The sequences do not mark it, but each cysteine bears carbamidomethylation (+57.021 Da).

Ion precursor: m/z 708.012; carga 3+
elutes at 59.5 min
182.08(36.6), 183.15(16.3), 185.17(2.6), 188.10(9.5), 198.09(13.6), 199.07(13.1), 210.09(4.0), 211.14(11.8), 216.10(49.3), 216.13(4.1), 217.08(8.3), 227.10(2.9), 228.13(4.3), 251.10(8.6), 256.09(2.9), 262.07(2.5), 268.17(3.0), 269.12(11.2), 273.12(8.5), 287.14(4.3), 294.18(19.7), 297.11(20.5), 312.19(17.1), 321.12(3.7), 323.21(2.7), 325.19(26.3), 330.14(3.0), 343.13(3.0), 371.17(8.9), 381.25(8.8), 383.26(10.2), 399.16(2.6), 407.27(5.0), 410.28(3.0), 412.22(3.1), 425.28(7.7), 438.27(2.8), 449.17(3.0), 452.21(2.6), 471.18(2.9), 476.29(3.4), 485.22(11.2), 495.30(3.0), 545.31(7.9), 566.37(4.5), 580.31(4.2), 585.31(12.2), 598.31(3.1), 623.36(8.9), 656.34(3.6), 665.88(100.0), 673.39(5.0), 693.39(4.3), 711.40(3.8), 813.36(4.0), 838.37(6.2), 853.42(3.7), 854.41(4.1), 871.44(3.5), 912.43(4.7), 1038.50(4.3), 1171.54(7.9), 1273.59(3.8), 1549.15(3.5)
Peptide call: NTAPLTLCPLNIGSQGSTDY
ID confidence: 0.90
Mods: only the fixed ones; Formula: C90H144N24O33S; Calculated monoisotopic mass: 2121.0048 Da; Cleavages seen: 6 of 19; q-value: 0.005; Species: Homo sapiens; Neutral mass: 2121.014 Da; Stretches of unproven order: N1-T2, P4-L7, P9-T18
Peak assignments:
182.08(36.6) = y1, 183.15(16.3) = ?, 185.17(2.6) = ?, 188.10(9.5) = a2, 198.09(13.6) = b2-H2O, 199.07(13.1) = b2-NH3, 210.09(4.0) = ?, 211.14(11.8) = ?, 216.10(49.3) = b2, 216.13(4.1) = ?, 217.08(8.3) = ?, 227.10(2.9) = ?, 228.13(4.3) = ?, 251.10(8.6) = ?, 256.09(2.9) = ?, 262.07(2.5) = ?, 268.17(3.0) = ?, 269.12(11.2) = b3-H2O, 273.12(8.5) = internal GSQ, 287.14(4.3) = b3, 294.18(19.7) = internal PLT-H2O, 297.11(20.5) = y2, 312.19(17.1) = internal PLT, 321.12(3.7) = ?, 323.21(2.7) = ?, 325.19(26.3) = internal PLN, 330.14(3.0) = internal GSQG, 343.13(3.0) = ?, 371.17(8.9) = internal LCP, 381.25(8.8) = ?, 383.26(10.2) = ?, 399.16(2.6) = ?, 407.27(5.0) = ?, 410.28(3.0) = ?, 412.22(3.1) = ?, 425.28(7.7) = internal PLTL, 438.27(2.8) = internal PLNI, 449.17(3.0) = ?, 452.21(2.6) = ?, 471.18(2.9) = ?, 476.29(3.4) = ?, 485.22(11.2) = internal CPLN, 495.30(3.0) = internal PLNIG, 545.31(7.9) = ?, 566.37(4.5) = ?, 580.31(4.2) = b6-H2O, 585.31(12.2) = internal PLTLC, 598.31(3.1) = ?, 623.36(8.9) = ?, 656.34(3.6) = ?, 665.88(100.0) = ?, 673.39(5.0) = ?, 693.39(4.3) = b7-H2O, 711.40(3.8) = b7, 813.36(4.0) = ?, 838.37(6.2) = ?, 853.42(3.7) = b8-H2O, 854.41(4.1) = b8-NH3, 871.44(3.5) = b8, 912.43(4.7) = ?, 1038.50(4.3) = ?, 1171.54(7.9) = ?, 1273.59(3.8) = ?, 1549.15(3.5) = ?

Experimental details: Cleaved with trypsin. Instrument: Q Exactive (fragmentation by HCD).